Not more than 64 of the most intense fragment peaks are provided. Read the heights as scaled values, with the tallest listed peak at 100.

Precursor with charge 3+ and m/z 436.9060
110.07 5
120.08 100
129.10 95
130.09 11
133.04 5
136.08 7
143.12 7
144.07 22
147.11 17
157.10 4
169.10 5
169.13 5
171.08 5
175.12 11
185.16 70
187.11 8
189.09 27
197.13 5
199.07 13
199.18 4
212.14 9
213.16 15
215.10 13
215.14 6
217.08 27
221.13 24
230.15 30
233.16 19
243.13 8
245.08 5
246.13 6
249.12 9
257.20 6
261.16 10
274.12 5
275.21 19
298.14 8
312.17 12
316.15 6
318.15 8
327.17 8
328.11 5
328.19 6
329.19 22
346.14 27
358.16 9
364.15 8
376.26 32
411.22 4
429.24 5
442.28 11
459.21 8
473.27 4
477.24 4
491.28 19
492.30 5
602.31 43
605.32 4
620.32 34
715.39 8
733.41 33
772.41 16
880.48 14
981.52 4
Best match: LVDTFLEDTKK, probability 99%
Molecular formula: C59H97N13O20
Calculated monoisotopic mass: 1307.6973 Da
Matched intensity: 81%
Fragment assignments:
- F immonium, 120.08
- y1-H2O, 129.10
- y1-NH3, 130.09
- y1, 147.11
- a2, 185.16
- int VD-CO, 187.11
- int DT-CO, 189.09
- int DT-H2O, 199.07
- int TK-H2O, 212.14
- b2, 213.16
- int VD, 215.10
- int LE-CO, 215.14
- int DT, 217.08
- int TF-CO, 221.13
- int TK, 230.15
- int FL-CO, 233.16
- int LE, 243.13
- int ED, 245.08
- int TF, 249.12
- y2-H2O, 257.20
- int FL, 261.16
- y2, 275.21
- int VDT-H2O, 298.14
- int VDT, 316.15
- b3, 328.19
- int DTF-H2O, 346.14
- int LED, 358.16
- int DTF, 364.15
- y3, 376.26
- b4-H2O, 411.22
- b4, 429.24
- int LEDT, 459.21
- y4-H2O, 473.27
- int DTFL, 477.24
- y4, 491.28
- y5-H2O, 602.31
- y5, 620.32
- y6-H2O, 715.39
- y6, 733.41
- y7, 880.48
- y8, 981.52

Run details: Sample conditions: run type: standard. Method used for fragmentation: HCD. Origin: chemical peptide synthesis.